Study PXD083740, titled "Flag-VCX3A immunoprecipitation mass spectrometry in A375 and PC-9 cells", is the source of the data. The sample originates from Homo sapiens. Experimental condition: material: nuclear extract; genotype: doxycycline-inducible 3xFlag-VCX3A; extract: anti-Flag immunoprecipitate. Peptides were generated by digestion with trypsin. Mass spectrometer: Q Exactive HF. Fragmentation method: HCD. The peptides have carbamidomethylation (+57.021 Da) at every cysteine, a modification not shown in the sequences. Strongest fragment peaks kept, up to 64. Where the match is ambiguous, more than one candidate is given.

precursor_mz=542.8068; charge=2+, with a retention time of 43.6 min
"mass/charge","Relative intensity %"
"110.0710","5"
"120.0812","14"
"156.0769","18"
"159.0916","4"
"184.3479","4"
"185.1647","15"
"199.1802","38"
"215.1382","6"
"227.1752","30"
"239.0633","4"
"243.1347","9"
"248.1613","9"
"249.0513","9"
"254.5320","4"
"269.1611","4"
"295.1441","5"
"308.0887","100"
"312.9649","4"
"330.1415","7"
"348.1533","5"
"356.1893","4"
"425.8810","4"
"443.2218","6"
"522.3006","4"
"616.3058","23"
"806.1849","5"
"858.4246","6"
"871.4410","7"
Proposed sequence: ILELPYSIH 99%
Modified residues: none
Formula: C52H81N11O14
Theoretical neutral mass: 1083.5964 Da
Precursor error: +2.4 ppm
Matched intensity: 39%
Taxon: Homo sapiens
Neutral mass: 1083.599 Da
Order not shown by the fragments: E3-L4, P5-Y6
Annotation: 199.1802 a2 | 227.1752 b2 | 616.3058 y5 | 156.0769 y1 | 330.1415 internal PYS-18 | 858.4246 y7 | 348.1533 internal PYS | 110.0710 immonium H | 269.1611 y2 | 356.1893 y3